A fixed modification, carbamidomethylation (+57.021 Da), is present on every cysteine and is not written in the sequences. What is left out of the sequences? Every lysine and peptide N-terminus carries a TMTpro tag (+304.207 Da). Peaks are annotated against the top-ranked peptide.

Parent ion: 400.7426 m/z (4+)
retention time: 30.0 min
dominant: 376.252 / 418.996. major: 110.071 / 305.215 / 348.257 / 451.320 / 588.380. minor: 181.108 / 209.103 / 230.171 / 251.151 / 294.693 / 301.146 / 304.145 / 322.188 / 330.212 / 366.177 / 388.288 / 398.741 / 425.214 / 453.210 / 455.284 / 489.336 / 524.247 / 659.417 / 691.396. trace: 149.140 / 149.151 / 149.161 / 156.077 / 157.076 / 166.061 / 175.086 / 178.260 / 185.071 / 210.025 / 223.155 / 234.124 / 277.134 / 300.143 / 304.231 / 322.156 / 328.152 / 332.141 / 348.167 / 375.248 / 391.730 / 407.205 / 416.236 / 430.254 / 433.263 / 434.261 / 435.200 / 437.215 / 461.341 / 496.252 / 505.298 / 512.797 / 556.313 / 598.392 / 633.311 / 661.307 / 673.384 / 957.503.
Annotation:
| m/z | ion |
|---|---|
| 110.071 | imm(H) |
| 181.108 | internal-HA-CO |
| 209.103 | internal-HA |
| 223.155 | internal-LH-CO |
| 251.151 | internal-LH |
| 294.693 | y2++ |
| 305.215 | intact tag |
| 322.188 | internal-LHA |
| 330.212 | y3++ |
| 348.257 | a1 |
| 366.177 | internal-DLH |
| 376.252 | b1 |
| 398.741 | y4++ |
| 437.215 | internal-DLHA |
| 451.320 | y1 |
| 453.210 | internal-SDLH |
| 455.284 | y5++ |
| 461.341 | a2 |
| 489.336 | b2 |
| 512.797 | y6++ |
| 556.313 | y7++ |
| 588.380 | y2 |
| 659.417 | y3 |
| 673.384 | b4-H2O |
| 691.396 | b4 |
Suggested sequence: ALSDLHAHK (confident)
Share of listed intensity explained: 69%
Backbone bonds with an ion: 8 of 8
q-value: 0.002
Observed mass: 1598.941 Da
Specificity: one end was not made by the enzyme

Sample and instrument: Material from Mus musculus was analysed. Experimental condition: material: heart. The enzyme used for digestion was trypsin. The fragmentation method was HCD, and the measurements were made on Orbitrap Fusion Lumos.